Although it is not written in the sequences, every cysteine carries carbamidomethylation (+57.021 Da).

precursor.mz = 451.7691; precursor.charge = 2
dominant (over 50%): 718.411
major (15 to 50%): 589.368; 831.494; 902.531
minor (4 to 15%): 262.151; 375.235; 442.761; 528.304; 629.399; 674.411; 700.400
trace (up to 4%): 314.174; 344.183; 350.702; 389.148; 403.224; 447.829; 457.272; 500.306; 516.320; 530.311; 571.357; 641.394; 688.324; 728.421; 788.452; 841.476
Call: ALEK[hydroxyisobutyryl]ISR (probable, 90%)
Modifications: hydroxyisobutyrylation on K4; Chemical formula: C39H71N11O13; Calculated mass: 901.5233 Da; Error: +0.4 ppm; Share of listed intensity explained: 90%; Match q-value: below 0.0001; Observed mass: 901.524 Da
Annotation:
| m/z | ion |
|---|---|
| 262.151 | y2 |
| 314.174 | b3 |
| 344.183 | int EK[hydroxyisobutyryl] |
| 350.702 | y5-H2O++ |
| 375.235 | y3 |
| 442.761 | precursor-H2O++ |
| 500.306 | a4 |
| 528.304 | b4 |
| 571.357 | y4-H2O |
| 589.368 | y4 |
| 641.394 | b5 |
| 700.400 | y5-H2O |
| 718.411 | y5 |
| 728.421 | b6 |
| 831.494 | y6 |
| 902.531 | precursor |

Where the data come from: Organism of origin: Mus musculus. The sample: material: kidney. Proteolysis was carried out with trypsin. What were the spectra measured on? timsTOF Pro. These are deconvoluted peaks, so an ion of higher charge, the precursor included, can appear at its 1+ m/z.